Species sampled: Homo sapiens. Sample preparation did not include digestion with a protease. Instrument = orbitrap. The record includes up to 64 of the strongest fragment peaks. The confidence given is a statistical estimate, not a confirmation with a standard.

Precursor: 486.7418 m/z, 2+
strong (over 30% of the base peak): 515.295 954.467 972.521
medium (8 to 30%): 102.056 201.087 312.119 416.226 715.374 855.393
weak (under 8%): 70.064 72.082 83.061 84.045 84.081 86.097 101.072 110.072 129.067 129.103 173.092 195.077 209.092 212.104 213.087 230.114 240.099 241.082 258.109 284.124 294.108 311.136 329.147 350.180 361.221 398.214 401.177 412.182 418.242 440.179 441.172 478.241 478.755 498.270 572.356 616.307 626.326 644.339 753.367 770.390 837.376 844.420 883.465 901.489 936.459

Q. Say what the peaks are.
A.
m/z 361.221: y3 +SRV
m/z 418.242: y4 +G
m/z 515.295: y5 +P
m/z 644.339: y6 +E
m/z 715.374: y7 +A
m/z 844.420: y8 +E
m/z 258.109: b2 +QE
m/z 329.147: b3 +A
m/z 855.393: b8
m/z 498.270: y5-17
m/z 626.326: y6-18
m/z 240.099: b2-18
m/z 241.082: b2-17
m/z 311.136: b3-18
m/z 312.119: b3-17
m/z 440.179: b4-18
m/z 101.072: a1
m/z 230.114: a2
m/z 173.092: int(EA-28)
m/z 201.087: int(EA)
m/z 284.124: int(EPG)
m/z 398.214: int(PGSR)
m/z 70.064: imm(P)
m/z 72.082: imm(V)
m/z 84.045: imm(E-18)
m/z 102.056: imm(E)

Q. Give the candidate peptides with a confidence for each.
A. QEAEPGSRV
Confidence: near certain, 99%

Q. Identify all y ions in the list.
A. y3, y4, y5, y6, y7 and y8.